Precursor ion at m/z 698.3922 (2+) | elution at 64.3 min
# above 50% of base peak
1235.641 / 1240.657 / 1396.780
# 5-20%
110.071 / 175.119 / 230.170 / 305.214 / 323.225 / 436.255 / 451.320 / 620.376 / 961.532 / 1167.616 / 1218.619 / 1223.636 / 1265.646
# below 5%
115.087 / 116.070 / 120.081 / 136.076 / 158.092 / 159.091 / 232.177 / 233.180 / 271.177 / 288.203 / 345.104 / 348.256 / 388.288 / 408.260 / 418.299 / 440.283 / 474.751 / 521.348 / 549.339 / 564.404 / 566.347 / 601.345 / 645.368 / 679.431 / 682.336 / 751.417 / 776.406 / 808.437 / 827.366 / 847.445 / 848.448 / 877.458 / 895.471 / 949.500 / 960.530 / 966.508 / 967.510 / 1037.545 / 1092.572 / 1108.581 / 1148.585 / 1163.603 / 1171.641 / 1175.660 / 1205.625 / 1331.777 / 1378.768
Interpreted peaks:
| m/z | ion |
|---|---|
| 175.119 | y1 +R |
| 288.203 | y2 +L |
| 645.368 | y7 |
| 776.406 | y8 +M |
| 847.445 | y9 +A |
| 960.530 | y10 +I |
| 436.255 | b1 +(+304.21)-M |
| 549.339 | b2 +I |
| 620.376 | b3 +A |
| 751.417 | b4 +M |
| 808.437 | b5 +G |
| 895.471 | b6 +S |
| 966.508 | b7 +A |
| 1037.545 | b8 +A |
| 1108.581 | b9 +A |
| 158.092 | y1-NH3 |
| 271.177 | y2-NH3 |
| 877.458 | b6-H2O |
| 408.260 | a1 |
| 521.348 | a2 |
| 305.214 | intact tag |
| 967.510 | b7 M+1 |
Peptide: (+304.21)-MIAMGSAAALR
Chance of being right: 99%
Molecular formula: C53[13C]7H107N15[15N]2O16S2 | Precursor error: -0.0 ppm | Bond coverage: 10 of 10 | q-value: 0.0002 | Order not fixed by the main ion series: none

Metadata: The sample was sourced from Rattus norvegicus. Sample details: material: hippocampus; time: young adult (8 weeks old at start); tmt mix: ethanol gavage and water gavage rats; fraction: 16. Enzyme: trypsin. Measured on Q Exactive HF.